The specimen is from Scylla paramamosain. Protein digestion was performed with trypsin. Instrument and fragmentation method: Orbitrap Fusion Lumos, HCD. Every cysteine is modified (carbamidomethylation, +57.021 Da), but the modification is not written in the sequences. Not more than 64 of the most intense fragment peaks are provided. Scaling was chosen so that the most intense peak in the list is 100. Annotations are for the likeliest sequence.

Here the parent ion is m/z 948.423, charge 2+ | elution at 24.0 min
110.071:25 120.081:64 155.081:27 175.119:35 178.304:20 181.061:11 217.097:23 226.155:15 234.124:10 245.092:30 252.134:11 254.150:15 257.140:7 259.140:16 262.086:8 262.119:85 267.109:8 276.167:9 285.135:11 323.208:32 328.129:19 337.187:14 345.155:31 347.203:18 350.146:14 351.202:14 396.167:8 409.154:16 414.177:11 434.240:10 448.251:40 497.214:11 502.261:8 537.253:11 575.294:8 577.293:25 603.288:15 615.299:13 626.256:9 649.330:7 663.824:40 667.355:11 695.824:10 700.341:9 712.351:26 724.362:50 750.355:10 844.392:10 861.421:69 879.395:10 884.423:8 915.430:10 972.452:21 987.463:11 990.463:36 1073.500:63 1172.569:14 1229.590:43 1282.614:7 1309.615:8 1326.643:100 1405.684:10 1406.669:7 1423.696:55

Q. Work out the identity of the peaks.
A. {"175.119": "y1 +R", "276.167": "y2 +T", "347.203": "y3 +A", "448.251": "y4 +T", "577.293": "y5 +E", "724.362": "y6 +F", "861.421": "y7 +H", "990.463": "y8 +E", "695.824": "y12(2+)", "262.119": "b2 +FN", "409.154": "b3 +M[Oxidation]", "259.140": "y2-NH3", "844.392": "y7-NH3", "972.452": "y8-H2O", "1073.500": "y9-CH4SO", "1172.569": "y10-CH4SO", "1229.590": "y11-CH4SO", "1326.643": "y12-CH4SO", "663.824": "y12-CH4SO(2+)", "1423.696": "y13-CH4SO", "245.092": "b2-NH3", "345.155": "b3-CH4SO", "234.124": "a2", "155.081": "int(PG)", "252.134": "int(PPG)", "254.150": "int(PGV)", "257.140": "int(HF-CO)", "262.086": "int(NM[Oxidation])", "267.109": "int(EH)", "285.135": "int(HF)", "351.202": "int(PPGV)", "396.167": "int(EHF-H2O)", "414.177": "int(EHF)", "110.071": "immonium H", "120.081": "immonium F"}

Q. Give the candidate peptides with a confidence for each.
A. FNM[Oxidation]PPGVM[Oxidation]EHFETATR
Confidence: secure, 98%

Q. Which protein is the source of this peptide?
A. Tyrosinase copper-binding domain-containing protein (O3P69_004988, A0AAW0UDF1), residues 374 to 389; number of other genes with the same peptide: 4.

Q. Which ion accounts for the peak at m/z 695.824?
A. That peak, m/z 695.824, is y12(2+): the last 12 residues (PGVMEHFETATR), charge 2+.

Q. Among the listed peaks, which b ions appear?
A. b2 and b3.